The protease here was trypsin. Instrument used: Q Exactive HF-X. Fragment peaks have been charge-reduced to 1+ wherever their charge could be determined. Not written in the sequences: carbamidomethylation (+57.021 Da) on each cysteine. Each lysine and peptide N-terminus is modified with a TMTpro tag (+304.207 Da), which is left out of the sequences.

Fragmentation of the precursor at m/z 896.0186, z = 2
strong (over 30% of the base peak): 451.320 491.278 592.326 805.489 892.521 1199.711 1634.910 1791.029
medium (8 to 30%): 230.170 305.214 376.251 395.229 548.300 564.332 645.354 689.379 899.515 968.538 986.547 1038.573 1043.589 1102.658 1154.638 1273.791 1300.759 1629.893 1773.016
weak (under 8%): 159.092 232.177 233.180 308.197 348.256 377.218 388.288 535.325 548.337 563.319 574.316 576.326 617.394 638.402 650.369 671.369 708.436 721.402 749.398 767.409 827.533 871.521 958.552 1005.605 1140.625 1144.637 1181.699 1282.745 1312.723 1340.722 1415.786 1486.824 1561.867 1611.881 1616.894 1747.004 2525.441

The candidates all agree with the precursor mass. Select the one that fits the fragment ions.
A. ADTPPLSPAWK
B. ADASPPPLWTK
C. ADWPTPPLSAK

A. Matched b and y ions stand at 17 for A, 6 for B and 6 for C.

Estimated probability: 99%
Fragment assignments:
y1	451.320
y3	708.436
y4	805.489
y5	892.521
y6	1005.605
y7	1102.658
y8	1199.711
y9	1300.759
y10	1415.786
b1	376.251
b2	491.278
b3	592.326
b4	689.379
b6	899.515
b7	986.547
b9	1154.638
b10	1340.722
y8-H2O	1181.699
y9-H2O	1282.745
b3-H2O	574.316
b4-H2O	671.369
b7-H2O	968.538
a1	348.256
a3	564.332
a6	871.521
a7	958.552
a10	1312.723
parent	1791.029
PPL internal	308.197
PPLS internal	395.229
PPLSPA internal	563.319
imm(W)	159.092
tag ion	305.214